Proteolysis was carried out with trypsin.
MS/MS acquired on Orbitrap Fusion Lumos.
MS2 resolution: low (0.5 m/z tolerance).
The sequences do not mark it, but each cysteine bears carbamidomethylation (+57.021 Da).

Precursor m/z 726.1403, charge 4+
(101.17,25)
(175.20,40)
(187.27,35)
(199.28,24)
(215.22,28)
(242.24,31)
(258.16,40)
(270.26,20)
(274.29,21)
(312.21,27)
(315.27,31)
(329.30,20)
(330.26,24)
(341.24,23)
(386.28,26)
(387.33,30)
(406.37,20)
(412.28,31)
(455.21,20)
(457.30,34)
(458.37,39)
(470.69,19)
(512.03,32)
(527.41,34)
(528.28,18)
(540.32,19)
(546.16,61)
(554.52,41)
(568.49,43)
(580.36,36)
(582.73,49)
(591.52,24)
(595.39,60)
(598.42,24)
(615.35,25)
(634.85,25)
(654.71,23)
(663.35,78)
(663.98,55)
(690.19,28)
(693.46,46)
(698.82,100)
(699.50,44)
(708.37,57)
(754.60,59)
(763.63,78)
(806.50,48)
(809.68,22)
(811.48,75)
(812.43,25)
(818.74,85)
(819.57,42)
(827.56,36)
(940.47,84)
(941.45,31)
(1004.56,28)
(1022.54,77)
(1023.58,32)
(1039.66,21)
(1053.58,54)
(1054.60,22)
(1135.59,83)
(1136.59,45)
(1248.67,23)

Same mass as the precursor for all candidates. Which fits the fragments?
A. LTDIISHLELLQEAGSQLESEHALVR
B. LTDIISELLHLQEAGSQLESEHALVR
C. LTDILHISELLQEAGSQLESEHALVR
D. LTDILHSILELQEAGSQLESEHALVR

Option C.

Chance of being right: 99%
Peaks accounted for:
175.20,y1
215.22,b2
274.29,y2
312.21,b3-H2O
330.26,b3
387.33,y3
406.37,y7^2
458.37,y4
470.69,y8^2
512.03,b9^2
527.41,y9^2
568.49,b10^2
591.52,y10^2
595.39,y5
634.85,y11^2
663.35,y12^2
693.46,b6
698.82,y13^2
763.63,y14^2
806.50,b7
811.48,y7
812.43,y7+i
827.56,y15^2
940.47,y8
941.45,y8+i
1004.56,b9-H2O
1022.54,b9
1023.58,b9+i
1039.66,y19-H2O^2
1053.58,y9
1054.60,y9+i
1135.59,b10
1136.59,b10+i
1248.67,b11